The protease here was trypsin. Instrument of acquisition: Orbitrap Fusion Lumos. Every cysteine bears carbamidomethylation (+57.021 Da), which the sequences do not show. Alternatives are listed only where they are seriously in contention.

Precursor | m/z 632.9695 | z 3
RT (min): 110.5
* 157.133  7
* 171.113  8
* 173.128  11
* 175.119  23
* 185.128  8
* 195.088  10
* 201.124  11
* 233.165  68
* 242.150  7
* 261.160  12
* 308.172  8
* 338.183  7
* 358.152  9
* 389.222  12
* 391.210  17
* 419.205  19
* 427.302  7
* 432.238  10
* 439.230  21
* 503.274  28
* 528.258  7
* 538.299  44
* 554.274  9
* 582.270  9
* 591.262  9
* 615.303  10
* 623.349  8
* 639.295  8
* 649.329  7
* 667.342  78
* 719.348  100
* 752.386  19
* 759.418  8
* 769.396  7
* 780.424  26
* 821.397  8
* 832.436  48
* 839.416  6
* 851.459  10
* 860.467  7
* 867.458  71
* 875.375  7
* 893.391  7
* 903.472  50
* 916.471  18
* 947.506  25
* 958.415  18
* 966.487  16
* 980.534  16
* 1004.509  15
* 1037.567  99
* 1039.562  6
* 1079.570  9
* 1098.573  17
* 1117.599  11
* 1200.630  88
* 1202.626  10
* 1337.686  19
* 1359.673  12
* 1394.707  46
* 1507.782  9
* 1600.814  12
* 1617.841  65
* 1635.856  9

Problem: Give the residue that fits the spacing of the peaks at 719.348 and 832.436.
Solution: The distance between the peaks is 113.088, which fits the residue mass of leucine or isoleucine (L/I), 113.084.

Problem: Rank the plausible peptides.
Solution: AVCM[+15.9949]LSNTTAISEAWAR 0.99

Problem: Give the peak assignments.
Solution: {"y1": 175.119, "y3": 432.238, "y4": 503.274, "y6": 719.348, "y7": 832.436, "y8": 903.472, "y9": 1004.509, "b2": 171.113, "b5": 591.262, "b8": 893.391, "b8-18": 875.375}

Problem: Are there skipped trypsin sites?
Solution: It has none.

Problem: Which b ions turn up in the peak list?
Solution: b2, b5 and b8.

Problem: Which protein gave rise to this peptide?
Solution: Tubulin/FtsZ 2-layer sandwich domain-containing protein (g.28699, A0A1B6EJZ0, Cuerna arida), residues 36 to 52.

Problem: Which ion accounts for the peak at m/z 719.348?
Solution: Ion y6 is the peak at m/z 719.348: the last 6 residues (SEAWAR), charge 1+.